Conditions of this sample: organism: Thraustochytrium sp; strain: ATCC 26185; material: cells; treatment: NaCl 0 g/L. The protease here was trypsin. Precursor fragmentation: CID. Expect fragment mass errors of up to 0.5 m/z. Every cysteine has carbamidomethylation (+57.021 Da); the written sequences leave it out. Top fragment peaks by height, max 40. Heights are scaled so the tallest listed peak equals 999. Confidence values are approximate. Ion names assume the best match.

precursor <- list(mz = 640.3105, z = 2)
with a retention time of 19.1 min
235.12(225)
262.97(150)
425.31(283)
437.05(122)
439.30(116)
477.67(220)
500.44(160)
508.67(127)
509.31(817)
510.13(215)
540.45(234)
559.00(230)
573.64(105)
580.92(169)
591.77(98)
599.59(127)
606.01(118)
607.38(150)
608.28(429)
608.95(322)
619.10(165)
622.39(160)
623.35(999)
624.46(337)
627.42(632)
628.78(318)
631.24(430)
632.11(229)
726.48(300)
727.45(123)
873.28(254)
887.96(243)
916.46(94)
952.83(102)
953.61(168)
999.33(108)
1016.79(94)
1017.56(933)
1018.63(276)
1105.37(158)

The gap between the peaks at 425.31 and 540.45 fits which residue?
Delta = 115.14; match: aspartate (D) (residue mass 115.03).

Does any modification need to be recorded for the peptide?
Yes, modified as follows: oxidation on M5.

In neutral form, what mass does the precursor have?
By the relation M = (m/z − 1.00728) × 2, M is 1278.606 Da.

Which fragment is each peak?
425.31 = y3 +LHR | 540.45 = y4 +D | 627.42 = y5 +S | 726.48 = y6 +V | 1017.56 = y9 +GSM[+15.9949] | 509.31 = y9²⁺ | 559.00 = y10²⁺ +V | 500.44 = y9-H2O²⁺ | 235.12 = a2 | 631.24 = precursor-H2O²⁺ | 727.45 = y6 M+1 | 1018.63 = y9 M+1

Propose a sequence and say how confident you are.
YVGSM[+15.9949]VSDLHR
Confidence: 0.99